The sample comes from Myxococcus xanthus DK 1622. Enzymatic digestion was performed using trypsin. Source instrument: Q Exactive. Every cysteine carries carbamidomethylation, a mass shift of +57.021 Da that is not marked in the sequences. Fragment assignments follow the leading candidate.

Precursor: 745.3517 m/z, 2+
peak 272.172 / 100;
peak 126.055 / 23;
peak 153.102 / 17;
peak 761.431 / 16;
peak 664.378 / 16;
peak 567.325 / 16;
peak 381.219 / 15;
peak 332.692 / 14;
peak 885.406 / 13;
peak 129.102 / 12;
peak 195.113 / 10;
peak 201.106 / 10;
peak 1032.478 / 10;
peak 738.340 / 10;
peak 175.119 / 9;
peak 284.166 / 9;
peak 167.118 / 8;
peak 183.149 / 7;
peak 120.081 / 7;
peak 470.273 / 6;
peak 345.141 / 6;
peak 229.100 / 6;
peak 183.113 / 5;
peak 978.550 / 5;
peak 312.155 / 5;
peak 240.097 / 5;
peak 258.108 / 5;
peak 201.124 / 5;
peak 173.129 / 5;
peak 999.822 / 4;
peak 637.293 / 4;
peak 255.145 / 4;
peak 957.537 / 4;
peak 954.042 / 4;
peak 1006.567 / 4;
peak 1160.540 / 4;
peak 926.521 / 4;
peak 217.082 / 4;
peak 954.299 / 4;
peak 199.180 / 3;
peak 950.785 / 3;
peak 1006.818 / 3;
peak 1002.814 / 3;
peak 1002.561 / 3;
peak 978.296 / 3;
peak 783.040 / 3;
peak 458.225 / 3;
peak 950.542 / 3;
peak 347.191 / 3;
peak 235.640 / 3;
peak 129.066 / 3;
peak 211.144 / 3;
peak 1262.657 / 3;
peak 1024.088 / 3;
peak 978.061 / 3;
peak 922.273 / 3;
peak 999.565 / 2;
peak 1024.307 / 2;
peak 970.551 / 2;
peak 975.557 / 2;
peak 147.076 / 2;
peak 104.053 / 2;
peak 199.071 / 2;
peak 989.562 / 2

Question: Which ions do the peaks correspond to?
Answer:
175.12 y1
272.17 y2
637.29 y5
738.34 y6
885.41 y7
1032.48 y8
1160.54 y9
201.12 b2
458.23 b4
255.15 y2-NH3
183.11 b2-H2O
312.16 b3-H2O
173.13 a2
345.14 int SEQ
120.08 Imm-F

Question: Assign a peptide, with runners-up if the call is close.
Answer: LSEQFFTYSDPR - secure, 99%

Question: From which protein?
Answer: Hydrolase, NUDIX family (MXAN_2568, Q1D986), residues 65 to 76.

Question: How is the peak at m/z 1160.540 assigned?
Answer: m/z 1160.540 represents y9, namely the last 9 residues (QFFTYSDPR), charge 1+.

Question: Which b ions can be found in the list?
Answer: b2 and b4.

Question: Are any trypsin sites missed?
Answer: None present.